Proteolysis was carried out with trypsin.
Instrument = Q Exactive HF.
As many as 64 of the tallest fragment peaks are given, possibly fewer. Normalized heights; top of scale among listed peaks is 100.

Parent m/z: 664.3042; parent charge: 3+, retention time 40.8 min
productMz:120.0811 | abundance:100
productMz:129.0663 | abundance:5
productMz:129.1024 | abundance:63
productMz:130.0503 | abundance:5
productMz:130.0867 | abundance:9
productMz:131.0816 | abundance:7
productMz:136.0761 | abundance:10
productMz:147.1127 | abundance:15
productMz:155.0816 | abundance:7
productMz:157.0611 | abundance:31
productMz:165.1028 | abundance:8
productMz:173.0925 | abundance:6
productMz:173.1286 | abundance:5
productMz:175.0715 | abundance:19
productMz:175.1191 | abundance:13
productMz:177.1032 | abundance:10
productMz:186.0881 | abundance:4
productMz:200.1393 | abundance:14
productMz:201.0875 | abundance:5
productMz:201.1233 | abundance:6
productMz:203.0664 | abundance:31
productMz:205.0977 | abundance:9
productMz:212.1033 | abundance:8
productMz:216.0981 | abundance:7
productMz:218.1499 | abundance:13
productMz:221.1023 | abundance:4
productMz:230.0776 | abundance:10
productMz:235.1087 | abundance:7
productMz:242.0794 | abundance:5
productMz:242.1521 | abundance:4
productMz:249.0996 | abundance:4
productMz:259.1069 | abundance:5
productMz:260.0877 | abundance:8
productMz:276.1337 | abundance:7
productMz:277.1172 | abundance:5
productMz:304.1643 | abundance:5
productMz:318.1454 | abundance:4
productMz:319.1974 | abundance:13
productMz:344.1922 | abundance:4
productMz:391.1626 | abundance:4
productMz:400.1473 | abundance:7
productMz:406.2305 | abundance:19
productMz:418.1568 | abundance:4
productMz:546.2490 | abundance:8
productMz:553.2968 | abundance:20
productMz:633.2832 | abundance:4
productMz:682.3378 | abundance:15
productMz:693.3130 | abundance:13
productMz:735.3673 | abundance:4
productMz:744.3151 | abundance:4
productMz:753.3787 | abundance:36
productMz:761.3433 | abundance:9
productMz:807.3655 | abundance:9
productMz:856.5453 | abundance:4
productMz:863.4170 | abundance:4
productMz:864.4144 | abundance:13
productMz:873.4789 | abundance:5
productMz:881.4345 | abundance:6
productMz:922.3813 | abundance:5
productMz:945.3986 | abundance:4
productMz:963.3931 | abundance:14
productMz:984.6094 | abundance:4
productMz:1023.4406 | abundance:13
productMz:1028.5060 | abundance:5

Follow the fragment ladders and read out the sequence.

Taking the precursor at m/z 664.3042 with its charge of 3+, we get a neutral mass of 1989.891 Da.

y ions: C-terminus first, starting mass water plus a proton (19.018):
y1 147.1127: +128.0949 = K
y2 218.1499: +71.0372 = A
y3 319.1974: +101.0475 = T
y4 406.2305: +87.0331 = S
y5 553.2968: +147.0663 = F
y6 682.3378: +129.0410 = E
y7 753.3787: +71.0409 = A
y8 881.4345: +128.0558 = Q
y9 1028.5060: +147.0715 = F
Last y -> MH+ (whole peptide): 962.39 = an unresolved gap

b ladder (N-terminus first), start = proton (1.007):
b2 203.0664: +202.0591 = a mass that would fit A + M, or C + V, or D + S
b3 260.0877: +57.0213 = G
b5 418.1568: +158.0691 = a mass that would fit A + S, or G + T
b6 546.2490: +128.0922 = K
b7 633.2832: +87.0342 = S
b8 761.3433: +128.0601 = Q
b10 963.3931: +202.0498 = a mass that would fit D + S

Together the steps give <gap 202.0591>G<gap 158.0691>KSQ<gap 202.0498>FQAEFSTAK, with each open stretch written as its mass.

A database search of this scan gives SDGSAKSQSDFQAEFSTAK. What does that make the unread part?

202.0591: SD, 202.059 by calculation
158.0691: SA, 158.069 by calculation
202.0498: SD, 202.059 by calculation
Calculated mass 1989.892 Da; observed 1989.891 Da.

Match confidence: very high
Labelled peaks:
m/z 147.1127: y1
m/z 218.1499: y2
m/z 319.1974: y3
m/z 406.2305: y4
m/z 553.2968: y5
m/z 682.3378: y6
m/z 753.3787: y7
m/z 881.4345: y8
m/z 1028.5060: y9
m/z 203.0664: b2
m/z 260.0877: b3
m/z 418.1568: b5
m/z 546.2490: b6
m/z 633.2832: b7
m/z 761.3433: b8
m/z 963.3931: b10
m/z 129.1024: y1-H2O
m/z 130.0867: y1-NH3
m/z 200.1393: y2-H2O
m/z 201.1233: y2-NH3
m/z 735.3673: y7-H2O
m/z 863.4170: y8-H2O
m/z 864.4144: y8-NH3
m/z 242.0794: b3-H2O
m/z 400.1473: b5-H2O
m/z 744.3151: b8-NH3
m/z 945.3986: b10-H2O
m/z 175.0715: a2
m/z 155.0816: int TA-H2O
m/z 173.0925: int TA
m/z 201.0875: int AE
m/z 216.0981: int SQ
m/z 235.1087: int FS
m/z 259.1069: int EF-H2O
m/z 276.1337: int FQ
m/z 277.1172: int EF
m/z 344.1922: int KSQ
m/z 391.1626: int DFQ
m/z 120.0811: imm F